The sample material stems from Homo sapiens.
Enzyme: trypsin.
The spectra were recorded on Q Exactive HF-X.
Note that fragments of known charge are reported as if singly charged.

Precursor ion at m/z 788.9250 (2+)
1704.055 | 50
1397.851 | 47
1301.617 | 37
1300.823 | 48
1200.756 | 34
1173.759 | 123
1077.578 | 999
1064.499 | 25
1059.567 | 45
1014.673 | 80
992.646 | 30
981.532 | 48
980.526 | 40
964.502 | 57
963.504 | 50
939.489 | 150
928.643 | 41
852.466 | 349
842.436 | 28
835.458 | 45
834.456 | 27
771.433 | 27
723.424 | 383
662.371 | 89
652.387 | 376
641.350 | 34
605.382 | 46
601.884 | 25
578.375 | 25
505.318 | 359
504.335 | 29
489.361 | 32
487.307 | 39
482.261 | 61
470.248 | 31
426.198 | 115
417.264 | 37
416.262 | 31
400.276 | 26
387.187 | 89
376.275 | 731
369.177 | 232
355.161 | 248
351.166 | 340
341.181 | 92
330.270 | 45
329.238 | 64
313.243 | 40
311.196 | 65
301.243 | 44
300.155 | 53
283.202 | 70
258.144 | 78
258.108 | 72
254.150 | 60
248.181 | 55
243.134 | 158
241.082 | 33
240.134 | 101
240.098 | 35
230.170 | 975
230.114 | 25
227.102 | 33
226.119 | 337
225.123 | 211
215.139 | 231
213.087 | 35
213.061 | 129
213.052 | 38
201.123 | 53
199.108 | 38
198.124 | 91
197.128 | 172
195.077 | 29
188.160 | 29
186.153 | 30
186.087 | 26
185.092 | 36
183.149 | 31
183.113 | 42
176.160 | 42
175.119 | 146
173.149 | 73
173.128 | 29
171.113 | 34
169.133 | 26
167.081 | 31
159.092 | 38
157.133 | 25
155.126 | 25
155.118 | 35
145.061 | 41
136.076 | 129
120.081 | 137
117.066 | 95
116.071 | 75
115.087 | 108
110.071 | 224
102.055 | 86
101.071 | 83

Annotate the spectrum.
376.275 (y1+ +K[+229.1629]), 505.318 (y2+ +E), 652.387 (y3+ +F), 723.424 (y4+ +A), 852.466 (y5+ +E), 980.526 (y6+ +Q), 1077.578 (y7+ +P), 243.134 (b2+ +EL), 300.155 (b3+ +G), 387.187 (b4+ +S), 487.307 (y2-H2O+), 834.456 (y5-H2O+), 963.504 (y6-NH3+), 1059.567 (y7-H2O+), 225.123 (b2-H2O+), 369.177 (b4-H2O+), 482.261 (b5-H2O+), 102.055 (a1+), 215.139 (a2+), 117.066 (internal GS-CO), 145.061 (internal GS), 171.113 (internal LG), 173.128 (internal SL-CO), 183.113 (internal SL-H2O), 198.124 (internal PQ-CO), 201.123 (internal SL), 226.119 (internal PQ), 230.114 (internal QE-CO), 240.098 (internal QE-H2O), 240.134 (internal LGS-H2O), 258.108 (internal QE), 258.144 (internal LGS), 355.161 (internal PQE), 426.198 (internal PQEA), 101.071 (immonium Q), 120.081 (immonium F), 230.170 (whole tag), 964.502 (y6-NH3+ isotope), 981.532 (y6+ isotope)

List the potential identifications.
1) ELGSLPQEAFEK[+229.1629], probability 0.99

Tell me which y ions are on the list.
y1, y2, y3, y4, y5, y6 and y7.

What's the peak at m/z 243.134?
The peak at m/z 243.134 is b2+: the first 2 residues (EL), charge 1+.

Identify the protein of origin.
Structural maintenance of chromosomes protein 3 (SMC3, Q9UQE7), residues 945 to 956.